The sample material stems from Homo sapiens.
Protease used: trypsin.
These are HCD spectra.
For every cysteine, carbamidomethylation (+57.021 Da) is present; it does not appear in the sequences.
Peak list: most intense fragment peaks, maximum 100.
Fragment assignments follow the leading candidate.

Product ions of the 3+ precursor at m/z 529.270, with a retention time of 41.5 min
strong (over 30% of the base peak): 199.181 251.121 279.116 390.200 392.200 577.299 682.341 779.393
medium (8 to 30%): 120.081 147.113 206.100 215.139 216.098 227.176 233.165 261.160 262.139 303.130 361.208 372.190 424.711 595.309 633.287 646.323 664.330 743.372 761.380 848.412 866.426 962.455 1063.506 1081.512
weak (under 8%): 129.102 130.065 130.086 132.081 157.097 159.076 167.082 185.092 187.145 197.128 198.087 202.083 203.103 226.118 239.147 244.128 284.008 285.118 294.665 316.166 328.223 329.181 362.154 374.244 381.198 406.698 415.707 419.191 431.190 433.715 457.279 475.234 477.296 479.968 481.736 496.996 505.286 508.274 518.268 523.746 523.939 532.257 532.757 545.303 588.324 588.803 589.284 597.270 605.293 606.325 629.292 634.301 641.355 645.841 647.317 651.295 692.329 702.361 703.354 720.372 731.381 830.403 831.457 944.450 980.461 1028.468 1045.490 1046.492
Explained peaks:
| m/z | ion |
|---|---|
| 120.081 | immonium F |
| 129.102 | y(1)-H2O |
| 130.086 | y(1)-NH3 |
| 147.113 | y(1) |
| 157.097 | internal-SP-CO |
| 167.082 | internal-SP-H2O |
| 185.092 | internal-SP |
| 187.145 | internal-IT-CO |
| 197.128 | internal-IT-H2O |
| 198.087 | internal-TN-H2O |
| 199.181 | internal-LI-CO |
| 202.083 | internal-NS |
| 215.139 | internal-IT |
| 216.098 | internal-TN |
| 227.176 | internal-LI |
| 233.165 | internal-FL-CO |
| 244.128 | y(2)-H2O |
| 251.121 | a(2) |
| 261.160 | internal-FL |
| 262.139 | y(2) |
| 279.116 | b(2) |
| 285.118 | internal-TNS-H2O |
| 303.130 | internal-TNS |
| 328.223 | internal-LIT |
| 329.181 | internal-ITN |
| 361.208 | y(3) |
| 374.244 | internal-FLI |
| 381.198 | y(7)-H2O(2+) |
| 390.200 | y(7)(2+) |
| 392.200 | b(3) |
| 419.191 | internal-PSSF |
| 424.711 | y(8)-H2O(2+) |
| 433.715 | y(8)(2+) |
| 481.736 | y(9)-H2O(2+) |
| 505.286 | b(4) |
| 508.274 | y(4) |
| 532.257 | y(10)-H2O(2+) |
| 532.757 | y(10)-H2O(2+) 13C |
| 577.299 | y(5)-H2O |
| 588.324 | b(5)-H2O |
| 588.803 | y(11)-H2O(2+) |
| 589.284 | y(11)-NH3(2+) |
| 595.309 | y(5) |
| 633.287 | internal-PSSFVD |
| 664.330 | y(6)-H2O |
| 682.341 | y(6) |
| 702.361 | b(6)-H2O |
| 703.354 | b(6)-NH3 |
| 720.372 | b(6) |
| 761.380 | y(7)-H2O |
| 779.393 | y(7) |
| 848.412 | y(8)-H2O |
| 866.426 | y(8) |
| 962.455 | y(9)-H2O |
| 980.461 | y(9) |
| 1063.506 | y(10)-H2O |
| 1081.512 | y(10) |
Top candidate: MFLITNSPSSFVDK
Assignment confidence: high
Modifications: none; Elemental formula: C72H112N16O22S; Calculated mass: 1584.7858 Da; Intensity explained: 77%; Protein match: 5'-nucleotidase domain-containing protein 3 (NT5DC3, Q86UY8); Position in protein: 295-308; Neutral mass: 1584.788 Da